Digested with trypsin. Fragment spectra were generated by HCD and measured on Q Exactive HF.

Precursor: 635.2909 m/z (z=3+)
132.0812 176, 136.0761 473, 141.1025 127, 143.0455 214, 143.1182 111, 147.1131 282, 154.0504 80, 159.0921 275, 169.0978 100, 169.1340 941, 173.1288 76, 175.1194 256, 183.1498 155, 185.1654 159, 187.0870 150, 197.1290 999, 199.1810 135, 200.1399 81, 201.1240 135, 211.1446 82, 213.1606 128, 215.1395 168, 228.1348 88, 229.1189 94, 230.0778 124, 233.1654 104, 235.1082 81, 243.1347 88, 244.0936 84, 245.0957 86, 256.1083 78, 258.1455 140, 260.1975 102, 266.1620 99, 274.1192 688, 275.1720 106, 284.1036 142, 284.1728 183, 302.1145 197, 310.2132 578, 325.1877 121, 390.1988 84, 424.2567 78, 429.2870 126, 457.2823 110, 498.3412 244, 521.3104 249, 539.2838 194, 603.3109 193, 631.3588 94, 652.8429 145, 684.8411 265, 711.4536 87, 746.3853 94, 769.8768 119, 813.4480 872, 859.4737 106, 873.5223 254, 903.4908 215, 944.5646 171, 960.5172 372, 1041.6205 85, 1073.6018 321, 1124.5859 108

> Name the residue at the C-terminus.
The residue is lysine (K).

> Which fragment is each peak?
147.11 [y1] | 159.09 [immonium W] | 266.16 [y2-H2O] | 274.12 [a2] | 284.10 [b2-H2O] | 284.17 [y2] | 302.11 [b2] | 631.36 [y5] | 652.84 [y11-CH4SO++] | 684.84 [y11++] | 746.39 [y6] | 859.47 [y7] | 1124.59 [y9]

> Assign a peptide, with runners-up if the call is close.
DWSM[Oxidation]PM[Oxidation]HQLDSLFHK
Probability correct: 0.98

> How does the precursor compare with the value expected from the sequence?
theoretical_mz=635.2870; error=+6.1 ppm.